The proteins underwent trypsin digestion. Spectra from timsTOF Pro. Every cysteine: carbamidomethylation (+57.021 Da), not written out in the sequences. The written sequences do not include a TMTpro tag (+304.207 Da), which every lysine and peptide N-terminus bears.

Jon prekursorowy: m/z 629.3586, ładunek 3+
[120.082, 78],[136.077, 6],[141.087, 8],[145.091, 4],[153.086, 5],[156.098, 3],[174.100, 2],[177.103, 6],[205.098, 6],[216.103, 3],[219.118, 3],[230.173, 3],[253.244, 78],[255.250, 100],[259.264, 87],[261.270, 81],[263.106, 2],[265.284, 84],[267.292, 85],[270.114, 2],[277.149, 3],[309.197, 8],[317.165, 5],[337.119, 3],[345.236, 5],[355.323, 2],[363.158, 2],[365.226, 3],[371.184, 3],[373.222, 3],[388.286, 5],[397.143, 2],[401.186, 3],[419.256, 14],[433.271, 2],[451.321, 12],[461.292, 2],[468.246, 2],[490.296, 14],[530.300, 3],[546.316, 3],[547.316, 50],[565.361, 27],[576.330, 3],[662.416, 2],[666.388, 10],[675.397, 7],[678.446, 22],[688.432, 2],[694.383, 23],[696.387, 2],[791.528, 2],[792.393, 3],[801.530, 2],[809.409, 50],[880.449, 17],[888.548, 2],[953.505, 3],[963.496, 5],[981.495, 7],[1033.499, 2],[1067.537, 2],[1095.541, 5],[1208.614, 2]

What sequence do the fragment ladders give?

With a charge of 3+, the precursor at m/z 629.3586 amounts to 1885.054 Da as a neutral molecule.

The y series goes from the C-terminus, and its starting value is water plus a proton (19.018):
y1 451.321: +432.303 = K(+304.21)
y2 565.361: +114.040 = N
y3 678.446: +113.085 = L/I
y4 791.528: +113.082 = L/I
From the end of the y ladder to the whole peptide (MH+): 1094.53 = an unresolved gap

Stepping through the b ions from the N-terminus, beginning from a proton (1.007):
b1 419.256: +418.249 = N with the terminal +304.21
b2 490.296: +71.040 = A
b3 547.316: +57.020 = G
b4 694.383: +147.067 = F
b5 809.409: +115.026 = D
b6 880.449: +71.040 = A
b7 981.495: +101.046 = T
b8 1095.541: +114.046 = N
b9 1208.614: +113.073 = L/I
Taking water and the last b ion from MH+ leaves 659.44 = an unresolved gap

The peptide matched here is NAGFDATNILNK; its mass is calculated as 1885.055 Da. Note that the steps do not separate L from I.

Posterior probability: 99%
Fragment matches: imm(F) (120.08) | b1 (419.26) | y1 (451.32) | b2 (490.30) | b3 (547.32) | y2 (565.36) | a4 (666.39) | y3 (678.45) | b4 (694.38) | y4 (791.53) | b5-NH3 (792.39) | b5 (809.41) | b6 (880.45) | y5-NH3 (888.55) | a7 (953.51) | b7-H2O (963.50) | b7 (981.50) | a8 (1067.54) | b8 (1095.54) | b9 (1208.61)